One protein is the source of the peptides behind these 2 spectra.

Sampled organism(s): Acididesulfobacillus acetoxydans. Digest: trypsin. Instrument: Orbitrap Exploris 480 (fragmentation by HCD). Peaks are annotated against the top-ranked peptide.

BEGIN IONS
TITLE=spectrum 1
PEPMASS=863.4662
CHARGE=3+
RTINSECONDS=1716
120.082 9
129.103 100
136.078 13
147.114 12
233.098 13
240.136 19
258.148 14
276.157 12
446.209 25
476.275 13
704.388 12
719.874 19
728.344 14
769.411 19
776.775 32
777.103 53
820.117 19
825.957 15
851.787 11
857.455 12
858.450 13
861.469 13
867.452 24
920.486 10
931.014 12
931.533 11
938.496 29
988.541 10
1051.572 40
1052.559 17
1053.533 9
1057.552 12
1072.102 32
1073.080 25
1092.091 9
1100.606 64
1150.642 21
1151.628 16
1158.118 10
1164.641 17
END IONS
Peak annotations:
ion	m/z
y1-H2O	129.103
immonium Y	136.078
y1	147.114
a2	233.098
y2-H2O	258.148
y2	276.157
b4	446.209
y4	476.275
y6	704.388
b13++	719.874
b7	728.344
b14++	769.411
y21+++	776.775
y21+++ isotope	777.103
b15++	825.957
parent-H2O+++	857.455
b16++	861.469
y7	867.452
y8-H2O	920.486
y16++	931.014
y8	938.496
y9	1051.572
y19++	1072.102
y20-NH3++	1092.091
y20++	1100.606
y10	1150.642
y21++	1164.641
ID: MEKGPANPEVKEKVLAYLDTVEK 99%

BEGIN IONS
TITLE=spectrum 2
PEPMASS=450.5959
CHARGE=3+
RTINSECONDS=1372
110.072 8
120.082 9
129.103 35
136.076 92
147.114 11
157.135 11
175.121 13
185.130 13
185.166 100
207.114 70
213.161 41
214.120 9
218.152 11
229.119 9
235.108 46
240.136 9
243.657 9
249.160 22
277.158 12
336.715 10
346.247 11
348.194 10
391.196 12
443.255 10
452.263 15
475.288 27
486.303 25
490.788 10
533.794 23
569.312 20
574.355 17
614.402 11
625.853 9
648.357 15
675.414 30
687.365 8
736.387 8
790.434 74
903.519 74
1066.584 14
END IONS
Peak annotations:
ion	m/z
y1-H2O	129.103
immonium Y	136.076
y1	147.114
int LA-CO	157.135
int LA	185.130
a2	185.166
int AY-CO	207.114
b2	213.161
y2	218.152
int LD	229.119
int AY	235.108
int YL-CO	249.160
int YL	277.158
y3	346.247
int LAY	348.194
y8-H2O++	443.255
y8++	452.263
y4	475.288
y9++	533.794
y10++	569.312
y5	574.355
y11++	625.853
y6	675.414
y7	790.434
y8	903.519
y9	1066.584
ID: VLAYLDTVEKAK 99%

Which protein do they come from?
MarR-type HTH domain (DEACI_0670, A0A8S0WW30).

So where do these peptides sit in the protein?
MEKGPANPEVKEKVLAYLDTVEK (1-23), VLAYLDTVEKAK (14-25).

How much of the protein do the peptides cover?
A total of 25 of 73 residues (34%).